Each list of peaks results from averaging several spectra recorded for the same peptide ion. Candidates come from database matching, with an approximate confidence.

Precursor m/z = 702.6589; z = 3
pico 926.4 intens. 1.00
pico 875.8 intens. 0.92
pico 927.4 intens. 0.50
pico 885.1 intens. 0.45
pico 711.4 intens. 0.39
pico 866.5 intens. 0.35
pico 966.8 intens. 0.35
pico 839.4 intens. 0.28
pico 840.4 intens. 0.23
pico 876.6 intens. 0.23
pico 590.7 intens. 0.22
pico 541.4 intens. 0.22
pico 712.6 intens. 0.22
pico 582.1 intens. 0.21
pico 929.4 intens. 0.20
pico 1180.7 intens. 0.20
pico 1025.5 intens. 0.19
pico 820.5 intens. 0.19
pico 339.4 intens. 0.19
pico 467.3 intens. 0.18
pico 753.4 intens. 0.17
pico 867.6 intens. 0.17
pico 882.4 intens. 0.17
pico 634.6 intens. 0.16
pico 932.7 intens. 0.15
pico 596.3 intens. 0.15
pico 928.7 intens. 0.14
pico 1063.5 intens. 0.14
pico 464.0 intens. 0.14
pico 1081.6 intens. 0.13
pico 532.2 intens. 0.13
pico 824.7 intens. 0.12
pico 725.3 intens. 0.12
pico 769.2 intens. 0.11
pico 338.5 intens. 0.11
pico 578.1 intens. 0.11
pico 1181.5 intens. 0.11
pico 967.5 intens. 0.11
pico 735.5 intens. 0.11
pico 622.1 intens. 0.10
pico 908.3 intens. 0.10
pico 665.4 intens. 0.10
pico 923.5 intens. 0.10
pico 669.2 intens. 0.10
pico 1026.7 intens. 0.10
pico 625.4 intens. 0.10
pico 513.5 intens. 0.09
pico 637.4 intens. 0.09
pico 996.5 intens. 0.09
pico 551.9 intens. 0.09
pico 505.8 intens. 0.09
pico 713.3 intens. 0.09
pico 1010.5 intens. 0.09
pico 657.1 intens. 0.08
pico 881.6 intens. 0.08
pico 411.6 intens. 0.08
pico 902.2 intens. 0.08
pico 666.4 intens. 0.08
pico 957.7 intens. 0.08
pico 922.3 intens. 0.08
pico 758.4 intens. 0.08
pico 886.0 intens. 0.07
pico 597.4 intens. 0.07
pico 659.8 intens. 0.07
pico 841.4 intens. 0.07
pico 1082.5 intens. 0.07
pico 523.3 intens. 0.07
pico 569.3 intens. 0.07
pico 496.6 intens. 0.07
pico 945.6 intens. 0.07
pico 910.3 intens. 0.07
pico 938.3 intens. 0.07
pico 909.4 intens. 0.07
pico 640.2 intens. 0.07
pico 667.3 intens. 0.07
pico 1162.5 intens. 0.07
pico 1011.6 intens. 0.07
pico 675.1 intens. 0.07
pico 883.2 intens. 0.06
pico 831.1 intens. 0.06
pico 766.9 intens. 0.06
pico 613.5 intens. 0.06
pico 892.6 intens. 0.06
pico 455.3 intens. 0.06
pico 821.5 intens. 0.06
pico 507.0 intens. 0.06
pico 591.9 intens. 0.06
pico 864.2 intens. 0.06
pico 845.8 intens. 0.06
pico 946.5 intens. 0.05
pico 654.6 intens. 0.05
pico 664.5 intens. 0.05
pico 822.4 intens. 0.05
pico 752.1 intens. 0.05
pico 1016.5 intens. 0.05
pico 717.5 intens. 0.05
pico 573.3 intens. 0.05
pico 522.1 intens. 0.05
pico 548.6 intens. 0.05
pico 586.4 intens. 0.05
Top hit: EINPDLAEQAVSQDEEYR (confidence 99%)
Modifications: none
Monoisotopic mass: 2104.9549 Da
Matched intensity: 53%
Protein match: DNA recombination protein RmuC (rmuC, P0AG71)
Protein positions: 434-451
Residues the ladder does not order: E1-I2, N3-D5, L6-A7
Peaks accounted for: 926.4 y7; 875.8 y15²⁺ or b16-H2O²⁺; 927.4 y7 13C; 885.1 b16²⁺; 711.4 y5; 866.5 y15-H2O²⁺; 966.8 b17²⁺; 839.4 y6; 712.6 y5 13C; 1180.7 b11; 1025.5 y8; 820.5 b15²⁺; 467.3 y3; 753.4 b7; 882.4 b8; 634.6 b12²⁺; 932.7 y16²⁺; 596.3 y4; 1063.5 b10-H2O; 1081.6 b10; 1181.5 b11 13C; 665.4 b6-NH3; 1026.7 y8 13C; 625.4 b12-H2O²⁺; 513.5 y8²⁺; 505.8 b9²⁺; 1010.5 b9; 597.4 y4 13C; 1082.5 b10 13C; 569.3 b5; 1011.6 b9 13C

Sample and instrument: Derived from Escherichia coli. Which fragmentation method? CID. Fragment tolerance: 0.5 m/z.